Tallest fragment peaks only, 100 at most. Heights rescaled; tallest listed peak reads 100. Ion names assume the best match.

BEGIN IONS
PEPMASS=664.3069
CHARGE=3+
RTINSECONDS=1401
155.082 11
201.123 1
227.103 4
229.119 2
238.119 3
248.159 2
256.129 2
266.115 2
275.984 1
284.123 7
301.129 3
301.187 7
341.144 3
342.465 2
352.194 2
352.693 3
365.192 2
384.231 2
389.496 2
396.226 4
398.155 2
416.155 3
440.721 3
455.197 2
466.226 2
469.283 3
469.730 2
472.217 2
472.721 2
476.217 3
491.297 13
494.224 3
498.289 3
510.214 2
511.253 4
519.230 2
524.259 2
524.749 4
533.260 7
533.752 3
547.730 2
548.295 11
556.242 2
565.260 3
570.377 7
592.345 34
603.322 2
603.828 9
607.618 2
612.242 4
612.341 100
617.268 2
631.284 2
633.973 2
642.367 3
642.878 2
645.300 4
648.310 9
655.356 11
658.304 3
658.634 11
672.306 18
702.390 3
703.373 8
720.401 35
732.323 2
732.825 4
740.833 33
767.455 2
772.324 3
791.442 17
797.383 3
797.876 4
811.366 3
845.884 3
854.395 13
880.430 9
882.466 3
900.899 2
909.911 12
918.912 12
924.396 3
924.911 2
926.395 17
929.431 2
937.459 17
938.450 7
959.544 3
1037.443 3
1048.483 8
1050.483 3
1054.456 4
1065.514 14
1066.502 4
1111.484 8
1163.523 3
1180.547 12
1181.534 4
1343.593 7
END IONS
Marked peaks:
248.159  y2 +TK
491.297  y4 +SR
592.345  y5 +T
720.401  y6 +Q
880.430  y7 +C(+57.02)
440.721  y7(2+)
937.459  y8 +G
1065.514  y9 +Q
533.260  y9(2+)
1180.547  y10 +D
1343.593  y11 +Y
672.306  y11(2+)
740.833  y12(2+) +H
797.383  y13(2+) +L
854.395  y14(2+) +N
918.912  y15(2+) +E
645.300  y16(3+) +P
155.082  b2 +GP
284.123  b3 +E
511.253  b5 +NL
648.310  b6 +H
811.366  b7 +Y
926.395  b8 +D
1054.456  b9 +Q
1111.484  b10 +G
556.242  b10(2+)
702.390  y6-18
703.373  y6-17
352.194  y6-17(2+)
1048.483  y9-17
524.259  y9-18(2+)
524.749  y9-17(2+)
1163.523  y10-17
732.323  y12-17(2+)
845.884  y14-17(2+)
909.911  y15-18(2+)
266.115  b3-18
494.224  b5-17
631.284  b6-17
455.197  b8-17(2+)
1037.443  b9-17
547.730  b10-17(2+)
256.129  a3
658.304  parent-18(3+)
658.634  parent-17(3+)
227.103  int PE
301.129  int HY
341.144  int PEN
365.192  int NLH
416.155  int HYD
732.825  y12-17(2+)+i
Sequences that fit:
1) GPENLHYDQGC(+57.02)QTSRTK (0.99)
Theoretical neutral mass: 1989.8963 Da
Precursor mass error: +1.3 ppm
Share of listed intensity explained: 60%
Bonds covered: 14 of 16
Species: Homo sapiens

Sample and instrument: Organism: Homo sapiens. Recorded for this sample: strain: U2OS; treatment: hydroxyurea; time: 2 h; extract: His10-SUMO-2 conjugate purification (denaturing). The digest was prepared with trypsin. Which fragmentation method? HCD.